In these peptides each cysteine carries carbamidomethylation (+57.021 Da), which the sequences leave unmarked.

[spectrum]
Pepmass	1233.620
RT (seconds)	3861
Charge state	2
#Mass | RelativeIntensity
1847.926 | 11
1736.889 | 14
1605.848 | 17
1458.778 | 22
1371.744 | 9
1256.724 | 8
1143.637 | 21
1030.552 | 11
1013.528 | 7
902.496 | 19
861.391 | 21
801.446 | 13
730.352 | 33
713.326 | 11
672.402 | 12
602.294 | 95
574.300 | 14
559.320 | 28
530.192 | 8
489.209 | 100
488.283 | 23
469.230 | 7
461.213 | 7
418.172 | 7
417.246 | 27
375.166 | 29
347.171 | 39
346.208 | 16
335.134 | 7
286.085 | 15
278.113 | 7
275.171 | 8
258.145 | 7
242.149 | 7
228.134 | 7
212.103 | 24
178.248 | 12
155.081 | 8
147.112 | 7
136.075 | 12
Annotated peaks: 147.112 (y1 +K) | 275.171 (y2 +Q) | 346.208 (y3 +A) | 417.246 (y4 +A) | 488.283 (y5 +A) | 559.320 (y6 +A) | 672.402 (y7 +I) | 801.446 (y8 +E) | 902.496 (y9 +T) | 1030.552 (y10 +Q) | 1143.637 (y11 +L) | 1256.724 (y12 +I) | 1371.744 (y13 +D) | 1458.778 (y14 +S) | 1605.848 (y15 +F) | 1736.889 (y16 +M) | 155.081 (b2 +[Delta:H(2)C(2)]-AG) | 212.103 (b3 +G) | 375.166 (b4 +Y) | 489.209 (b5 +N) | 602.294 (b6 +I) | 730.352 (b7 +Q) | 861.391 (b8 +M) | 258.145 (y2-NH3) | 1013.528 (y10-NH3) | 1847.926 (y17-NH3) | 713.326 (b7-NH3) | 347.171 (a4) | 461.213 (a5) | 574.300 (a6) | 228.134 (int(NI)) | 242.149 (int(IQ)) | 278.113 (int(YN)) | 335.134 (int(GYN)) | 136.075 (immonium Y)
Best candidate: [Delta:H(2)C(2)]-AGGYNIQMFSDILQTEIAAAAQK [90%]
Monoisotopic mass: 2465.2261 Da
Explained intensity: 93%
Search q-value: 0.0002
Observed mass: 2465.225 Da

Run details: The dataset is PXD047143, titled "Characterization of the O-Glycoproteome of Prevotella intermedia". The material is from Prevotella intermedia ATCC 25611 = DSM 20706. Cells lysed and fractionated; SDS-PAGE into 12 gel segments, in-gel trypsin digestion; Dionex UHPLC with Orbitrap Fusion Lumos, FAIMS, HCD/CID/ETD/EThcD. The sample: strain: ATCC 25611. Digestion was done with trypsin. Source instrument: Orbitrap Fusion Lumos.